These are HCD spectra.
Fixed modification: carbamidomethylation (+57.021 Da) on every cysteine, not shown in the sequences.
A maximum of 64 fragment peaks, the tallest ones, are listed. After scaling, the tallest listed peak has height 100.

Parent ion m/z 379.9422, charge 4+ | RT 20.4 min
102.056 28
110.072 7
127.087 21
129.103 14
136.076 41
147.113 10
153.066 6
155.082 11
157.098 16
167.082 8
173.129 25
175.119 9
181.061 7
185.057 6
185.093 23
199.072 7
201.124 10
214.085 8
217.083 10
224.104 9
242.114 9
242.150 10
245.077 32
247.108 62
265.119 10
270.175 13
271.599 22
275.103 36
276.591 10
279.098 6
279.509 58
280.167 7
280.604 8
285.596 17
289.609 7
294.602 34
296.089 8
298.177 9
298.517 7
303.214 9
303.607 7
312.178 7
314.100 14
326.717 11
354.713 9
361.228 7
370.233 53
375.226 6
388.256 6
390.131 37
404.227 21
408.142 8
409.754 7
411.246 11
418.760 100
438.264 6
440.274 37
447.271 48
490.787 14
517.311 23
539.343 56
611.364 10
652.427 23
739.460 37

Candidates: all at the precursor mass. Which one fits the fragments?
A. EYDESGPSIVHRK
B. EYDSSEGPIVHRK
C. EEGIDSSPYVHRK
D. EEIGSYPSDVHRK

Selected: A, EYDESGPSIVHRK.

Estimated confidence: confident, 99%
Interpreted peaks: 418.760 y7^2 | 279.509 y7^3 | 539.343 y4 | 370.233 y6^2 | 447.271 y8^2 | 136.076 immonium Y | 440.274 y3 | 739.460 y6 | 390.131 b3-18 | 275.103 b2-18 | 245.077 internal-DE | 102.056 a1 | 173.129 internal-SI-28 | 652.427 y5 | 185.093 internal-PS | 127.087 internal-GP-28 | 157.098 internal-PS-28 | 129.103 y1-18 | 490.787 y9^2 | 270.175 y4^2 | 155.082 internal-GP | 326.717 y5^2 | 265.119 a2 | 147.113 y1 | 217.083 internal-ES | 201.124 internal-SI | 303.214 y2 | 242.114 internal-SGP | 224.104 internal-SGP-18 | 298.177 internal-PSI | 408.142 b3 | 167.082 internal-PS-18 | 361.228 y6-18^2 | 298.517 y8^3 | 280.167 internal-PSI-18 | 409.754 y7-18^2 | 199.072 internal-ES-18 | 110.072 immonium H | 279.098 internal-YD | 438.264 y8-18^2